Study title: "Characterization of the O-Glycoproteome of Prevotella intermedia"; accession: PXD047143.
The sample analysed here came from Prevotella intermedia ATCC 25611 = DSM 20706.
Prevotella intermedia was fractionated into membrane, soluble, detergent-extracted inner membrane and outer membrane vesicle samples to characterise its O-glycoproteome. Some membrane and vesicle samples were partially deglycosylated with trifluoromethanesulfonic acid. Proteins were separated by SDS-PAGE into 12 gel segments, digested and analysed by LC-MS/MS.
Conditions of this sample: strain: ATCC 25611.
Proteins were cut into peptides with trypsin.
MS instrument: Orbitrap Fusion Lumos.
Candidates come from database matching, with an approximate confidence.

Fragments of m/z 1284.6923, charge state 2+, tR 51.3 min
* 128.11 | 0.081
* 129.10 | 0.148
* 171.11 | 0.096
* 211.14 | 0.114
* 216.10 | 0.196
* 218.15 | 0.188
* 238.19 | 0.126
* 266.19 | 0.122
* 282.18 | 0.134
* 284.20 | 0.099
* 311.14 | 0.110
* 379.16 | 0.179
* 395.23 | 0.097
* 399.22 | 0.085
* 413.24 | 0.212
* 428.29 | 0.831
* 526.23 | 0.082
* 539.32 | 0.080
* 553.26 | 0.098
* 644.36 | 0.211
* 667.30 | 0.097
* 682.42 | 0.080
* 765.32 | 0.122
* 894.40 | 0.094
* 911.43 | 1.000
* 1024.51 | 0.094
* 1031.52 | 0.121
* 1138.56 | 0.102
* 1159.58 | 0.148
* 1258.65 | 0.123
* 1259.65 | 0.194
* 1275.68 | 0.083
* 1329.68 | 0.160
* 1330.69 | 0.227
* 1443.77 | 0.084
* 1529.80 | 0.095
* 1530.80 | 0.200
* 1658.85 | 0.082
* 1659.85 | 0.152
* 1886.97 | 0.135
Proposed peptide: IK[Carbamyl]EIGVNLESLAVQNC[Carbamidomethyl]ISEPLAK
Assignment confidence: less likely, 20%
Other candidates: [Carbamyl]-IKEIGVNLESLAVQNC[Carbamidomethyl]ISEPLAK (less likely, 15%)
The site of the modification is ambiguous.
Neutral mass: 2567.370 Da
Explained peaks (first sequence):
mz,ion
428.29,y4+
1330.69,y12+ 13C
644.36,y6+
218.15,y2+
1329.68,y12+
1659.85,y15+ 13C
129.10,y1-H2O+
1159.58,y10+
282.18,int PLA
1258.65,y11+
1031.52,y9+
284.20,int LAV
1529.80,y14+
399.22,int EIGV
1275.68,p-H2O++
1658.85,y15+
539.32,y5-H2O+